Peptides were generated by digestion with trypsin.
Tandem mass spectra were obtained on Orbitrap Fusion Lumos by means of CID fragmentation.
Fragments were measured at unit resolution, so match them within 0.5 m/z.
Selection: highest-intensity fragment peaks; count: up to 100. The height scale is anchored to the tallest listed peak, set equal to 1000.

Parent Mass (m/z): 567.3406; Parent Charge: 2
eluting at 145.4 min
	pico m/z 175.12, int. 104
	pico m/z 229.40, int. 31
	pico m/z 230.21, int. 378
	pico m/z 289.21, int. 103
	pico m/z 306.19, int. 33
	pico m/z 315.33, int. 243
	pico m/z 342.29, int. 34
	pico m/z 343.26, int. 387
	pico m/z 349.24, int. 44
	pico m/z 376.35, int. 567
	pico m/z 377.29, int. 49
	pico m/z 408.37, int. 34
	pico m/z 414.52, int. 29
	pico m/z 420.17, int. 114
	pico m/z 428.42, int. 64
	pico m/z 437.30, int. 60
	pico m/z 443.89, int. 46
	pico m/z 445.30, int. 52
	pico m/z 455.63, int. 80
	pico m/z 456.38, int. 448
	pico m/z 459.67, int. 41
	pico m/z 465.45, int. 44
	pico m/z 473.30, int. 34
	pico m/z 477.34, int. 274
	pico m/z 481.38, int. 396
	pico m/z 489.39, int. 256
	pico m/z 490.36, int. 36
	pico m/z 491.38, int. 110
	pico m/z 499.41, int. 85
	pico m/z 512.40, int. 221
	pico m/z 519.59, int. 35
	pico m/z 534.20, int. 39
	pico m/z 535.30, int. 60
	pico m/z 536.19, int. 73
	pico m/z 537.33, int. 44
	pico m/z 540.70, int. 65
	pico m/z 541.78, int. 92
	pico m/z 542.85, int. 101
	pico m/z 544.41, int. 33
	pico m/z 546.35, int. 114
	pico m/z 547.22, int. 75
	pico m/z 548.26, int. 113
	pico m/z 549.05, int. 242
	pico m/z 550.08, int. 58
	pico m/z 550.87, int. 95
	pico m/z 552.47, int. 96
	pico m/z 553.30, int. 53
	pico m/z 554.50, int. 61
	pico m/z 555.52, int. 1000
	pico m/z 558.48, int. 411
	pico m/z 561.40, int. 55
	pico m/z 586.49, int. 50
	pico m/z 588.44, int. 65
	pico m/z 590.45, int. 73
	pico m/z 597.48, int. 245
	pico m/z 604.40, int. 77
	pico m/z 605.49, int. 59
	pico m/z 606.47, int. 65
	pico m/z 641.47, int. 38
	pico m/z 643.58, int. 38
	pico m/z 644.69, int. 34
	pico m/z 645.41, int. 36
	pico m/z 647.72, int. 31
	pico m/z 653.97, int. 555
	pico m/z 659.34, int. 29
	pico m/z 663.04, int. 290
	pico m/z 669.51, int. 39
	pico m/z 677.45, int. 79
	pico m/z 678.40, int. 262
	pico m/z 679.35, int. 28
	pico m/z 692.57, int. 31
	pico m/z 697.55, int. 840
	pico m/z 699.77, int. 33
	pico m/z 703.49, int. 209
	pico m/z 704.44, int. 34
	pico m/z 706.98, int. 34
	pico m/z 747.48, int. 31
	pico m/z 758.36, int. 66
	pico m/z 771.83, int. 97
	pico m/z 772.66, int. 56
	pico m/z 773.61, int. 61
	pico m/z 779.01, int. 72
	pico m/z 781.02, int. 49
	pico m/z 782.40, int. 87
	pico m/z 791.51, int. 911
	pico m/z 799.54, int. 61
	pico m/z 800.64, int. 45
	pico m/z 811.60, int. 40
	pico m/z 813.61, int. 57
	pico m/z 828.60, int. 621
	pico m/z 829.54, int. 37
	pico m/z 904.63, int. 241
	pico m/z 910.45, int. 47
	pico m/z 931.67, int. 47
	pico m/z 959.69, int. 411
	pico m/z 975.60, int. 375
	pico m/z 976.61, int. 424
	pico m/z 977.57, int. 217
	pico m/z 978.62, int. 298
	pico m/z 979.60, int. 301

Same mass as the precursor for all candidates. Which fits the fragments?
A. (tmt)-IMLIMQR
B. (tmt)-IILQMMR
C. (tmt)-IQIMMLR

Option: B; peptide: (tmt)-IILQMMR. A count of matched b and y ions gives 5 for A, 10 for B and 6 for C.

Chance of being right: 0.90
Identified fragments: y6 791.51, b4 697.55, b5 828.60, b2 456.38, parent-H2O(2+) 558.48, b6 959.69, b1 343.26, y5 678.40, a1 315.33, y3-NH3 420.17, y4-NH3 548.26, y1 175.12, y2-NH3 289.21, b3-NH3 552.47, a2 428.42, y3 437.30, a6 931.67, b5-NH3 811.60, a4 669.51, b5 isotope 829.54, y2 306.19, y5 isotope 679.35